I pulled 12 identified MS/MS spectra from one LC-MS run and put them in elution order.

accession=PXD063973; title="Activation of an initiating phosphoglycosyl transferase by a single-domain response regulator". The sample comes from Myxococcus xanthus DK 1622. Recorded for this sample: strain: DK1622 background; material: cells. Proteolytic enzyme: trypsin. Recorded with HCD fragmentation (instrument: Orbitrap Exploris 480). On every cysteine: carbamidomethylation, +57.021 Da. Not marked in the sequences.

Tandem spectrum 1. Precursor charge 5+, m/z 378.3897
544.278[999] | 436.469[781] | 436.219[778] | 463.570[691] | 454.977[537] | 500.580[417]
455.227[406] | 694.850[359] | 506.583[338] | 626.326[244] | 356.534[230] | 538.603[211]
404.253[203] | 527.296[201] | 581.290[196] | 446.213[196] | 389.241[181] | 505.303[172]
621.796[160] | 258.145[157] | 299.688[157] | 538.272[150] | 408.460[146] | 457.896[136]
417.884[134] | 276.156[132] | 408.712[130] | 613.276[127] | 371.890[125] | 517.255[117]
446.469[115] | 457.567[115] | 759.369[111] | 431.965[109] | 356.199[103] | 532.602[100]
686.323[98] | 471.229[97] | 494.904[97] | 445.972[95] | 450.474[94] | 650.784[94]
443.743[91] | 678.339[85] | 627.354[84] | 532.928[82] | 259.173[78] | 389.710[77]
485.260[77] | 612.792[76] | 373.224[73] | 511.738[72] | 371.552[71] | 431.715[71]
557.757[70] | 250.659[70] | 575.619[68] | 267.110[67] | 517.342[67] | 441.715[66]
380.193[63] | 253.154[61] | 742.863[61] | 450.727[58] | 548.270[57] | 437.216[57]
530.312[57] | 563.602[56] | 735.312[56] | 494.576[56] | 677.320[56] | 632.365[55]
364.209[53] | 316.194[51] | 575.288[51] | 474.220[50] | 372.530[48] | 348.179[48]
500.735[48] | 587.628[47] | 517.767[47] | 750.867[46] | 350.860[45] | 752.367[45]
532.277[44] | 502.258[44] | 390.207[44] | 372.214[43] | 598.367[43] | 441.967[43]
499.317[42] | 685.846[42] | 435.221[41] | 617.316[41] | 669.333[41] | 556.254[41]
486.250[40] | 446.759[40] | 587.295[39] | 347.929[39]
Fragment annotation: 250.659 -> y4-NH3(2+); 258.145 -> y2-H2O; 259.173 -> y4(2+); 276.156 -> y2; 372.214 -> y3-NH3; 380.193 -> internal-LEH; 389.241 -> y3; 389.710 -> y6-NH3(2+); 417.884 -> y10(3+); 437.216 -> internal-LEHG; 463.570 -> y11(3+); 474.220 -> b9-NH3(2+); 499.317 -> y4-H2O; 506.583 -> y12(3+); 517.342 -> y4; 538.272 -> b14(3+); 538.603 -> b14(3+) iso1; 544.278 -> y13(3+); 587.295 -> y14(3+); 587.628 -> y14(3+) iso1; 617.316 -> y10-H2O(2+); 626.326 -> y10(2+); 632.365 -> y5; 685.846 -> y11-H2O(2+); 694.850 -> y11(2+); 750.867 -> y12-NH3(2+); 759.369 -> y12(2+)
Proposed sequence: AGELEHGRNEYDKLEK
Reliability: 99%
Could also be: nothing close
Calculated monoisotopic mass: 1886.9123 Da; Precursor error: -0.1 ppm; Bonds covered: 9 of 15; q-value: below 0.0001; Protein match: Adventurous-gliding motility protein Z (aglZ, Q1D823); Protein positions: 333-348; Residues whose order the peaks leave open: A1-G2, G7-Y11, E15-K16

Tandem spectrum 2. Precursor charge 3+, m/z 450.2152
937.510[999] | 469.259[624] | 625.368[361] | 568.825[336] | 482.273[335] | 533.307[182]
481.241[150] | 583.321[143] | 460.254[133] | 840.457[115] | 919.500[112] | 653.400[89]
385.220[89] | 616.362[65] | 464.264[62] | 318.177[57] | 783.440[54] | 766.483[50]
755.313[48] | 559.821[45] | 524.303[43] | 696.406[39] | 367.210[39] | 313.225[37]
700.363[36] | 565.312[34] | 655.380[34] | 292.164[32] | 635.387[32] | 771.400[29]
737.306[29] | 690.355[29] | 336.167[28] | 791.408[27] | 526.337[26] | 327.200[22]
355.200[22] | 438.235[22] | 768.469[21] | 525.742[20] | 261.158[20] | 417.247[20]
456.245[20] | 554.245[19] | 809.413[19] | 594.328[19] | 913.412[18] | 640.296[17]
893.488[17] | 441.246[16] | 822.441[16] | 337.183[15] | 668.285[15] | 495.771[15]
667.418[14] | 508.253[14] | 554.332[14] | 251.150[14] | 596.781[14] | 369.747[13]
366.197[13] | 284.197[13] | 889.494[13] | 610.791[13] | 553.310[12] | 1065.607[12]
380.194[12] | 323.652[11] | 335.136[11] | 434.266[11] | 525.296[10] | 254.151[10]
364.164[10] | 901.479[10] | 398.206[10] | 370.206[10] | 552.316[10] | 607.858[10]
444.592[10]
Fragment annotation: 261.158 -> y2; 318.177 -> y3; 481.241 -> y4; 508.253 -> b5; 554.245 -> y9(2+); 594.328 -> y5; 610.791 -> y10(2+); 668.285 -> b6; 737.306 -> b7-H2O; 755.313 -> b7
Proposed sequence: GALHECSIYGNK
Reliability: 90%
Could also be: nothing close
Calculated monoisotopic mass: 1347.6241 Da; Precursor error: -0.3 ppm; Bonds covered: 8 of 11; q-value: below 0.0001; Protein match: Peptidyl-dipeptidase A (MXAN_3581, Q1D6F2); Protein positions: 555-566; Residues whose order the peaks leave open: G1-A2, H4-E5, N11-K12

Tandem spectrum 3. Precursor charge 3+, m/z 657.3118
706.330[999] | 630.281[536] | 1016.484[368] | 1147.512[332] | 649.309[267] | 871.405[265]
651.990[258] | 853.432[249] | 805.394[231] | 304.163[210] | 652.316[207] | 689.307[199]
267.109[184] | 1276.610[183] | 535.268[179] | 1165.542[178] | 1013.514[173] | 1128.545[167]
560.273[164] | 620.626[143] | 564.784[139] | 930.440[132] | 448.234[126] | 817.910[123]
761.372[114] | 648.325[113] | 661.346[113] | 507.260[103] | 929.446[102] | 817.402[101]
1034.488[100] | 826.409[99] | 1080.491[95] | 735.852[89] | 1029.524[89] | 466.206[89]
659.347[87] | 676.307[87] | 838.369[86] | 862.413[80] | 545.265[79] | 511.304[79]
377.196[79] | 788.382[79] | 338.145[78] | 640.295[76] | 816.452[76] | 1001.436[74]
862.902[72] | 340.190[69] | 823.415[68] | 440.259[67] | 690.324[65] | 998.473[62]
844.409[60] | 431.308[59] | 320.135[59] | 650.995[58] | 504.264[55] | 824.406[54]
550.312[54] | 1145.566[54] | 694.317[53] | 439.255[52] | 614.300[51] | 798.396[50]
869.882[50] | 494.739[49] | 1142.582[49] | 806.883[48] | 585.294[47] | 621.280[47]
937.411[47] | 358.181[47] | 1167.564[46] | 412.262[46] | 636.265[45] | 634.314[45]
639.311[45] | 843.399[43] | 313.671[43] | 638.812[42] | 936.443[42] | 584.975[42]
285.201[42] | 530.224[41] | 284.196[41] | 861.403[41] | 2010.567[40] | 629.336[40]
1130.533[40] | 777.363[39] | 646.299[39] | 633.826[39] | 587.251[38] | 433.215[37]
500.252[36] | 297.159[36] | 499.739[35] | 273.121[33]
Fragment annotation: 273.121 -> internal-NSA; 377.196 -> y3; 448.234 -> y4; 466.206 -> internal-EQAH; 535.268 -> y5; 614.300 -> y18(3+); 638.812 -> y13(2+); 639.311 -> y13(2+) iso1; 649.309 -> y6; 652.316 -> b13-H2O(2+); 676.307 -> b6-H2O; 689.307 -> y7-NH3; 694.317 -> b6; 706.330 -> y7; 788.382 -> y8-NH3; 805.394 -> y8; 806.883 -> y16(2+); 862.413 -> y17-H2O(2+); 862.902 -> y17-NH3(2+); 871.405 -> y17(2+); 936.443 -> y9; 1016.484 -> b10-H2O; 1034.488 -> b10; 1080.491 -> y11; 1147.512 -> b11-H2O; 1165.542 -> b11; 1276.610 -> y13
Proposed sequence: EVEQAHPVSGMVGNSAAMR
Reliability: 99%
Could also be: nothing close
Calculated monoisotopic mass: 1968.9146 Da; Precursor error: -0.5 ppm; Bonds covered: 12 of 18; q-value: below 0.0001; Protein match: Sigma-54 dependent DNA-binding response regulator (MXAN_5853, Q1D033); Protein positions: 128-146; Residues whose order the peaks leave open: Q4-H6, P7-V8, S9-G10, A17-R19

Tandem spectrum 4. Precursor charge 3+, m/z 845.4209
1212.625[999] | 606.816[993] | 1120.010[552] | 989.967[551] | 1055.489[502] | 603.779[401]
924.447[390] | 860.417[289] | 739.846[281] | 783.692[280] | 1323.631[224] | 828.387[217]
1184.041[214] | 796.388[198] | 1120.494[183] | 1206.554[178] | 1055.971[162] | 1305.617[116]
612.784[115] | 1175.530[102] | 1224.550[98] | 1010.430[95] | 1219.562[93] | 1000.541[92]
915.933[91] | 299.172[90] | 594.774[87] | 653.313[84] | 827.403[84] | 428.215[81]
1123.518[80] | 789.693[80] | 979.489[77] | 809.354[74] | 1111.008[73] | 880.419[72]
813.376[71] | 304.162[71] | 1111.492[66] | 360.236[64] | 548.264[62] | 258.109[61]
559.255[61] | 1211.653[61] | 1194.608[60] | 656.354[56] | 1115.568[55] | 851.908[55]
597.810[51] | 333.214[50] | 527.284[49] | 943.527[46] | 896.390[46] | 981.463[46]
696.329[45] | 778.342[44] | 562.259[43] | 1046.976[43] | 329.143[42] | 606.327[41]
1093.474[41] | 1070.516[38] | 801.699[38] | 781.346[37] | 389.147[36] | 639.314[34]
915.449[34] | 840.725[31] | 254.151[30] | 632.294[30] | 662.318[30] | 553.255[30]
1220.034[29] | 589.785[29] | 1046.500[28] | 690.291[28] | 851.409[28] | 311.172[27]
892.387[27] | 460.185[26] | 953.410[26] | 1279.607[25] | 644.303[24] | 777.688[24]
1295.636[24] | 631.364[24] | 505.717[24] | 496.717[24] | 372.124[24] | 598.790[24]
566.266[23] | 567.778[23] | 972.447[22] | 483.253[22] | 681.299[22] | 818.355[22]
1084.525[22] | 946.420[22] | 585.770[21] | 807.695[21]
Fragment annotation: 299.172 -> internal-QAV; 311.172 -> internal-VPN; 333.214 -> y3; 496.717 -> b12-H2O(2+); 505.717 -> b12(2+); 548.264 -> b6-H2O; 553.255 -> b13-H2O(2+); 562.259 -> b13(2+); 566.266 -> b6; 597.810 -> y12-NH3(2+); 603.779 -> b14-H2O(2+); 606.327 -> y12(2+); 612.784 -> b14(2+); 653.313 -> b15-H2O(2+); 662.318 -> b15(2+); 681.299 -> b7; 796.388 -> b18(2+); 809.354 -> b9; 896.390 -> b10; 943.527 -> y9; 953.410 -> b11; 1000.541 -> y10; 1010.430 -> b12; 1123.518 -> b13; 1194.608 -> y12-NH3; 1206.554 -> b14-H2O; 1211.653 -> y12; 1224.550 -> b14; 1295.636 -> a15; 1305.617 -> b15-H2O; 1323.631 -> b15
Proposed sequence: GSAVNHDGASGGLTVPNGPSQQAVVSK
Reliability: 90%
Could also be: nothing close
Calculated monoisotopic mass: 2533.2521 Da; Precursor error: -4.4 ppm; Bonds covered: 12 of 26; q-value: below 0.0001; Protein match: Polyketide synthase type I (MXAN_4526, Q1D3S9); Protein positions: 300-326; Residues whose order the peaks leave open: G1-H6, G8-A9, P16-N17, P19-V24, V25-K27

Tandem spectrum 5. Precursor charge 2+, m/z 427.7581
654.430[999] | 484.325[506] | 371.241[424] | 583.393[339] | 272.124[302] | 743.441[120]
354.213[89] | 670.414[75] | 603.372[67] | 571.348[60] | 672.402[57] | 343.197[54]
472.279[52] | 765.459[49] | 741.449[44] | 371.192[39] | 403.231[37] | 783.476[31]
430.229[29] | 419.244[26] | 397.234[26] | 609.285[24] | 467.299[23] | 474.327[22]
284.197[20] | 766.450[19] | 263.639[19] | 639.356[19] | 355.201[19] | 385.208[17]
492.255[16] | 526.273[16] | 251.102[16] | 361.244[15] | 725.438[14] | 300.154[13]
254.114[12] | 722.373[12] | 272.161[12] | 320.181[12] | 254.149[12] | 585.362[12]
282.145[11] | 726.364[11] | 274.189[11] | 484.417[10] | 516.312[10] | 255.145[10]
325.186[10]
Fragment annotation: 254.114 -> b3-H2O; 272.124 -> b3; 274.189 -> y2; 282.145 -> internal-EAV-H2O; 284.197 -> internal-AVL; 300.154 -> internal-EAV; 343.197 -> a4; 354.213 -> y3-NH3; 371.192 -> b4; 371.241 -> y3; 419.244 -> parent-NH3(2+); 467.299 -> y4-NH3; 484.325 -> y4; 583.393 -> y5; 654.430 -> y6; 765.459 -> y7-H2O; 766.450 -> y7-NH3; 783.476 -> y7
Proposed sequence: AEAVLPVR
Reliability: 99%
Could also be: nothing close
Calculated monoisotopic mass: 853.5022 Da; Precursor error: -0.6 ppm; Bonds covered: 6 of 7; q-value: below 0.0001; Protein match: Transcription termination/antitermination protein NusA (nusA, Q1DAM8); Protein positions: 192-199; Residues whose order the peaks leave open: V7-R8

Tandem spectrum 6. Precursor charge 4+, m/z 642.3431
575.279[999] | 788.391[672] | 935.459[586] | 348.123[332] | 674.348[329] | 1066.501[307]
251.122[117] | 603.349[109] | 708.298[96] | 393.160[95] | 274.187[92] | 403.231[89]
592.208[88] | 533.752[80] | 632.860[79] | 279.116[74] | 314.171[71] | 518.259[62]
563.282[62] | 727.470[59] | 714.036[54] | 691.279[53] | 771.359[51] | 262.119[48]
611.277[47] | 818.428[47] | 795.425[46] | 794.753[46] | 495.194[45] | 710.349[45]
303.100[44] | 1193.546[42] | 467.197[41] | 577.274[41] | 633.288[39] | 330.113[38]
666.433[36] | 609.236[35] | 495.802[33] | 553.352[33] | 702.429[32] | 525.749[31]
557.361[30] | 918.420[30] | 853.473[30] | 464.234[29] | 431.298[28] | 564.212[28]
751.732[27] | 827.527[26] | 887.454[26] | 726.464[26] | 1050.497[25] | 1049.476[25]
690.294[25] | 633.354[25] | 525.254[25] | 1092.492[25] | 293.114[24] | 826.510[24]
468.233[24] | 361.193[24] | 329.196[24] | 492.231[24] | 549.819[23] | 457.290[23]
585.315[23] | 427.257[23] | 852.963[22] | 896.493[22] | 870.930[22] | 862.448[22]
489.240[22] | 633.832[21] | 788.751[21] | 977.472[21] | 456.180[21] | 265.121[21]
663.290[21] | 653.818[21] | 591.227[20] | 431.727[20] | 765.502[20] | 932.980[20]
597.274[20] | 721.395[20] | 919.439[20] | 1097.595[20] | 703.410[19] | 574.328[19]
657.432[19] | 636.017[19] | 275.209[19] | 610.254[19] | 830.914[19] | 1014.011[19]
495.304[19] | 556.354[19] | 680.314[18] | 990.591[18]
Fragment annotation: 275.209 -> y2; 314.171 -> b3; 427.257 -> b4; 431.298 -> y4; 431.727 -> y8(2+); 489.240 -> y9(2+); 574.328 -> b11(2+); 597.274 -> y11(2+); 603.349 -> y6; 653.818 -> y12(2+); 674.348 -> b19(3+); 710.349 -> y13(2+); 714.036 -> y20(3+); 751.732 -> y21(3+); 794.753 -> y22(3+); 818.428 -> y23(3+); 852.963 -> b16(2+); 862.448 -> y8; 932.980 -> b17(2+); 977.472 -> y9; 1014.011 -> y19(2+); 1092.492 -> y10; 1193.546 -> y11
Proposed sequence: LAELLGGKHEVILTDDCVGDGVKK
Reliability: 99%
Could also be: nothing close
Calculated monoisotopic mass: 2565.3472 Da; Precursor error: -1.5 ppm; Bonds covered: 16 of 23; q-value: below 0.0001; Protein match: Phosphoglycerate kinase (pgk, Q1D8J0); Protein positions: 78-101; Residues whose order the peaks leave open: G6-V11, G21-V22

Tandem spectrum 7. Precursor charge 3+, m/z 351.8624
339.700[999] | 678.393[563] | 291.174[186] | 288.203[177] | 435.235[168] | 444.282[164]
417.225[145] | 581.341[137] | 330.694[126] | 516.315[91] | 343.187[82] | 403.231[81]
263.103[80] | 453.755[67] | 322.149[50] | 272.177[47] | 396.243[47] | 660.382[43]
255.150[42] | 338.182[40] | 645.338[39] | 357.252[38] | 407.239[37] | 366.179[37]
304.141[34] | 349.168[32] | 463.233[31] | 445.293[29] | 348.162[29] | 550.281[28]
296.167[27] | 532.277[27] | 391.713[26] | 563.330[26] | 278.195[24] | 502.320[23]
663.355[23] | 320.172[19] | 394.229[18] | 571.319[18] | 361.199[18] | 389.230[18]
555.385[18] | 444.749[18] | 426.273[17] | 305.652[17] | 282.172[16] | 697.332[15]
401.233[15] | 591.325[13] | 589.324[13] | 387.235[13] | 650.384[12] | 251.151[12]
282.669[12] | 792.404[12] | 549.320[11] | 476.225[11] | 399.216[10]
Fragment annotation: 263.103 -> b2; 282.172 -> y5-H2O(2+); 291.174 -> y5(2+); 304.141 -> internal-PHS-H2O; 305.652 -> b5(2+); 320.172 -> internal-HSL-H2O; 322.149 -> internal-PHS; 330.694 -> y6-H2O(2+); 338.182 -> internal-HSL; 339.700 -> y6(2+); 349.168 -> b6(2+); 357.252 -> y3; 387.235 -> y7-H2O(2+); 396.243 -> y7(2+); 426.273 -> y4-H2O; 435.235 -> internal-IPHS; 444.282 -> y4; 444.749 -> y8-H2O(2+); 453.755 -> y8(2+); 463.233 -> internal-DIPH; 563.330 -> y5-H2O; 581.341 -> y5; 660.382 -> y6-H2O; 678.393 -> y6; 697.332 -> b6; 792.404 -> b7-H2O
Proposed sequence: FDIPHSLPK
Reliability: 99%
Could also be: nothing close
Calculated monoisotopic mass: 1052.5655 Da; Precursor error: -0.1 ppm; Bonds covered: 6 of 8; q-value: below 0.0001; Protein match: Polyhydroxyalkanoic acid system protein (MXAN_4137, Q1D4W1); Protein positions: 6-14; Residues whose order the peaks leave open: L7-K9

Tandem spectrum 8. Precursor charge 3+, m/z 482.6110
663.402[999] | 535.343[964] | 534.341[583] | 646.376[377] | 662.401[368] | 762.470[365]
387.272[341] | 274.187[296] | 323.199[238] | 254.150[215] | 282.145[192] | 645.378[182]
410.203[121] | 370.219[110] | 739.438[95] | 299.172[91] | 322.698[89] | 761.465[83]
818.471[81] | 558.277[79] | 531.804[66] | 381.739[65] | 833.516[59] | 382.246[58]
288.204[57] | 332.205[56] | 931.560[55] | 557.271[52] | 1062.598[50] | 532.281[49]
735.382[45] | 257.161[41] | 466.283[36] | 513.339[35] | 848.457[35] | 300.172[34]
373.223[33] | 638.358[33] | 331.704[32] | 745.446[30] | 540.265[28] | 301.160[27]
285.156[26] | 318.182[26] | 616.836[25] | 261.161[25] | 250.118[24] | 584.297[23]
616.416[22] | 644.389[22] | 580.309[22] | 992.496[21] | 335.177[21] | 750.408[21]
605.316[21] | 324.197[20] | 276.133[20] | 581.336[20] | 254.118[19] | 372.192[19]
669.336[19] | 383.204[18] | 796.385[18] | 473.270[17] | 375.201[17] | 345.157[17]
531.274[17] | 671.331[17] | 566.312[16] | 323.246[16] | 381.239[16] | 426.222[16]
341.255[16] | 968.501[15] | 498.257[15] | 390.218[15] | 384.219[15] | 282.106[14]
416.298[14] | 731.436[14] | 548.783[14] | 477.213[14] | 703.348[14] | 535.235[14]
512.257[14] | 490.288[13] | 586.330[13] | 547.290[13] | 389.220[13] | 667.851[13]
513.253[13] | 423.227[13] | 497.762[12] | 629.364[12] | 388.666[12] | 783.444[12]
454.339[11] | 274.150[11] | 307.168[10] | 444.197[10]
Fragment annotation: 257.161 -> a3; 285.156 -> b3; 384.219 -> b4; 416.298 -> y3; 466.283 -> y8(2+); 531.804 -> y9(2+); 581.336 -> y10(2+); 616.416 -> y5; 638.358 -> y11(2+); 731.436 -> y6; 818.471 -> y7; 931.560 -> y8; 1062.598 -> y9
Proposed sequence: AVNVMLSDTVLKR
Reliability: 90%
Could also be: nothing close
Calculated monoisotopic mass: 1444.8072 Da; Precursor error: +2.8 ppm; Bonds covered: 8 of 12; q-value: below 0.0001; Protein match: Adenylate cyclase (MXAN_3956, Q1D5D7); Protein positions: 248-260; Residues whose order the peaks leave open: A1-V2, T9-V10, L11-R13
Further peaks fit a co-eluting peptide: EAVQFLVR, charge 2, m/z 481.28; its peaks: 274.187 -> y2; 387.272 -> y3; 534.341 -> y4; 662.401 -> y5; 761.465 -> y6

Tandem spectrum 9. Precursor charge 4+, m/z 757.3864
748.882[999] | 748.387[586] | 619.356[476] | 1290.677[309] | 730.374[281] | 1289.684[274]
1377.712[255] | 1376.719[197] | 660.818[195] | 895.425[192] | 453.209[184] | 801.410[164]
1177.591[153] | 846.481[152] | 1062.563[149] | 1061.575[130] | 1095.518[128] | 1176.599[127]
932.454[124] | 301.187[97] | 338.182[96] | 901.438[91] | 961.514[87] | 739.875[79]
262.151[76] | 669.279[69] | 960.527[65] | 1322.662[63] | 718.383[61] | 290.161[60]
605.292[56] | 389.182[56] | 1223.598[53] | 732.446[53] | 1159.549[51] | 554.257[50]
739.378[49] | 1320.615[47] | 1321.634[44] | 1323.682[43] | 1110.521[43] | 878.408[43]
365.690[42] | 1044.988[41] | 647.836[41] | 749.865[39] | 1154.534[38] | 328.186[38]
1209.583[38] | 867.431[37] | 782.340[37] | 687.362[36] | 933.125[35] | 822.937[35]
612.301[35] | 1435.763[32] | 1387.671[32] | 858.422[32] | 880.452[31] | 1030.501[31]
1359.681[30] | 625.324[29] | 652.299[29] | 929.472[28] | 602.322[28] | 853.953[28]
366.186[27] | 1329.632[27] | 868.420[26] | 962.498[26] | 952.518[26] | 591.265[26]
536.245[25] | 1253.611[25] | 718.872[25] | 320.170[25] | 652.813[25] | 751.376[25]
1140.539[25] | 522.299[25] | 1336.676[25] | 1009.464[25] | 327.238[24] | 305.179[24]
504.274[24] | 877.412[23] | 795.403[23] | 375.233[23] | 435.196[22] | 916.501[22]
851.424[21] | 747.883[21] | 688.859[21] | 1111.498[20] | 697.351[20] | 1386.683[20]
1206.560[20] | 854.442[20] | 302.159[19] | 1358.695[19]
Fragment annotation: 305.179 -> y3; 328.186 -> b3; 365.690 -> y7(2+); 504.274 -> y5; 605.292 -> b12(2+); 612.301 -> y11(2+); 652.299 -> y12-NH3(2+); 660.818 -> y12(2+); 718.383 -> b14(2+); 730.374 -> y7; 801.410 -> y8; 853.953 -> b17(2+); 929.472 -> y18-NH3(2+); 932.454 -> y9; 1095.518 -> y10; 1206.560 -> y11-NH3; 1209.583 -> b12; 1253.611 -> b24-NH3(2+); 1320.615 -> y12; 1322.662 -> b13; 1435.763 -> b14
Proposed sequence: VIDSQSVHTQGGILLGTPQYMAPEQATGK
Reliability: 90%
Could also be: nothing close
Calculated monoisotopic mass: 3025.5179 Da; Precursor error: -0.5 ppm; Bonds covered: 12 of 28; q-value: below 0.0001; Protein match: Serine/threonine protein kinase (MXAN_0871, Q1DDZ1); Protein positions: 174-202; Residues whose order the peaks leave open: V1-D3, S4-G12, L15-T17, P23-E24, Q25-A26, T27-K29
Further peaks fit a co-eluting peptide: HSLDTNNIPFLSR, charge 2, m/z 757.39; its peaks: 262.151 -> y2; 338.182 -> b3; 375.233 -> y3; 453.209 -> b4; 554.257 -> b5; 619.356 -> y5; 782.340 -> b7; 846.481 -> y7; 895.425 -> b8; 960.527 -> y8; 1061.575 -> y9; 1176.599 -> y10; 1289.684 -> y11; 1376.719 -> y12

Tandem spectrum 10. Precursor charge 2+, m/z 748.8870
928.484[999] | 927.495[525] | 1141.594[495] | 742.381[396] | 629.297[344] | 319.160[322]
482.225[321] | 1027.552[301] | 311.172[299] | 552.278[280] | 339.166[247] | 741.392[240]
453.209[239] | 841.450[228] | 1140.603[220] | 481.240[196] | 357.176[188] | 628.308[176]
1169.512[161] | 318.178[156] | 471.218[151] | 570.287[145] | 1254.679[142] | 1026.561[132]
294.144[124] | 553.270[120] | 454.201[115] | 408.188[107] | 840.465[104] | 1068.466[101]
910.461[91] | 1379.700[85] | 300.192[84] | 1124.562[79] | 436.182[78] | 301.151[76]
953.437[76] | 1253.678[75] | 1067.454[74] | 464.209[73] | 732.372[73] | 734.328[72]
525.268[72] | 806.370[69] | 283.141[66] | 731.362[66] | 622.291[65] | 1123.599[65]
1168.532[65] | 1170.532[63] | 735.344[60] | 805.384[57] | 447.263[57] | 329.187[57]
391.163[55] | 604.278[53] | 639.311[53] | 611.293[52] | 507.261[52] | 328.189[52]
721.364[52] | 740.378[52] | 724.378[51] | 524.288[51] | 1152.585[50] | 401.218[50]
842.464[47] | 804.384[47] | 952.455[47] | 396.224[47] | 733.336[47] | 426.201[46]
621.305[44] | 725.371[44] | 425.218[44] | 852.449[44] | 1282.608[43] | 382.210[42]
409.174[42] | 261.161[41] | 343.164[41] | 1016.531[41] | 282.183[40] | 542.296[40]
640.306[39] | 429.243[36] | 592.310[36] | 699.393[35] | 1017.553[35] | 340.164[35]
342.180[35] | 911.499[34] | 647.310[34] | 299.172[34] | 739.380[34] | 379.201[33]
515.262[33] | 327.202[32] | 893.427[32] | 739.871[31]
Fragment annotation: 282.183 -> internal-SVL-H2O; 300.192 -> internal-SVL; 301.151 -> y3-NH3; 318.178 -> y3; 327.202 -> internal-INV; 339.166 -> b3-H2O; 357.176 -> b3; 447.263 -> internal-SVLF; 453.209 -> b4-H2O; 464.209 -> y4-NH3; 471.218 -> b4; 481.240 -> y4; 542.296 -> a5; 552.278 -> b5-H2O; 570.287 -> b5; 628.308 -> y5; 639.311 -> b6-H2O; 740.378 -> parent-NH3(2+); 741.392 -> y6; 840.465 -> y7; 852.449 -> b8-NH3; 910.461 -> y8-NH3; 927.495 -> y8; 1016.531 -> b9; 1026.561 -> y9; 1140.603 -> y10; 1253.678 -> y11
Proposed sequence: ENINVSVLFYNGK
Reliability: 90%
Could also be: nothing close
Calculated monoisotopic mass: 1495.7671 Da; Precursor error: -5.1 ppm; Bonds covered: 9 of 12; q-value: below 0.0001; Protein match: Elongation factor P (efp, Q1D0B7); Protein positions: 110-122; Residues whose order the peaks leave open: E1-N2, N11-K13

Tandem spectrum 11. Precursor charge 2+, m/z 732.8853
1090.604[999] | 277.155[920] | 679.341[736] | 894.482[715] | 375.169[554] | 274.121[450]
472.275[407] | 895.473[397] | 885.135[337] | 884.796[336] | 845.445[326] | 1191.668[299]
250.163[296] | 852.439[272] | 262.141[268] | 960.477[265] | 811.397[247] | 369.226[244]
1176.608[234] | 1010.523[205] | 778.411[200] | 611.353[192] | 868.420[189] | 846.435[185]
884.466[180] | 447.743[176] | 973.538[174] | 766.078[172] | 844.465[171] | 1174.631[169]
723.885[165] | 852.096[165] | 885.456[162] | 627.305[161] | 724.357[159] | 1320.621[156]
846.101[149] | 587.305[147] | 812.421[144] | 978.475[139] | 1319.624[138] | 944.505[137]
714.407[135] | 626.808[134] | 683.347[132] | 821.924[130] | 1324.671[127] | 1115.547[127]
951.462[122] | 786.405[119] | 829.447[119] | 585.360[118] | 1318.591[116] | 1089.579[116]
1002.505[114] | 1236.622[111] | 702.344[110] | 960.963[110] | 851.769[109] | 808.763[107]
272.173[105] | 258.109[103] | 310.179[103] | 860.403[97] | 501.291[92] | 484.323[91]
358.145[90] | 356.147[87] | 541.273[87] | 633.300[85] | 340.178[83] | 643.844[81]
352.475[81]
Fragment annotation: 272.173 -> y2; 274.121 -> b2; 369.226 -> y3; 375.169 -> b3; 447.743 -> y7(2+); 723.885 -> parent-H2O(2+); 894.482 -> y7; 1090.604 -> y9; 1174.631 -> y10-NH3; 1191.668 -> y10
Proposed sequence: CLTPVPELWPPR
Reliability: 90%
Could also be: nothing close
Calculated monoisotopic mass: 1463.7595 Da; Precursor error: -2.4 ppm; Bonds covered: 5 of 11; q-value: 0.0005; Protein match: DUF1444 domain-containing protein (MXAN_7048, Q1CWR2); Protein positions: 416-427; Residues whose order the peaks leave open: C1-L2, P4-V5, P6-W9, P11-R12

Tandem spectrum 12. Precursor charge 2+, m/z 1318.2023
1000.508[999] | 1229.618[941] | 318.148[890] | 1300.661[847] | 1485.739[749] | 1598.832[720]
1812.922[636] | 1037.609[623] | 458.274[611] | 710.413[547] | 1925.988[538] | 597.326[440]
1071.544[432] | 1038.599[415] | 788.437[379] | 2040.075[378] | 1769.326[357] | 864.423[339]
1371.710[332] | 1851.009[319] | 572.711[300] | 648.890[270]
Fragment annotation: 458.274 -> y4; 597.326 -> b6; 710.413 -> b7; 788.437 -> y8; 1000.508 -> y10; 1037.609 -> b10; 1071.544 -> y11; 1229.618 -> y13; 1300.661 -> y14; 1371.710 -> y15; 1485.739 -> y16; 1598.832 -> y17; 1812.922 -> y19; 1925.988 -> y20
Proposed sequence: GPDTLLILDVLNAAGTAPDAGTTPSVR
Reliability: 90%
Could also be: nothing close
Calculated monoisotopic mass: 2634.3865 Da; Precursor error: +1.4 ppm; Bonds covered: 12 of 26; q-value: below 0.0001; Protein match: Lipoprotein (MXAN_3102, Q1D7R8); Protein positions: 384-410; Residues whose order the peaks leave open: G1-L6, D9-V10, G15-T16, P18-D19, A20-T23, P24-R27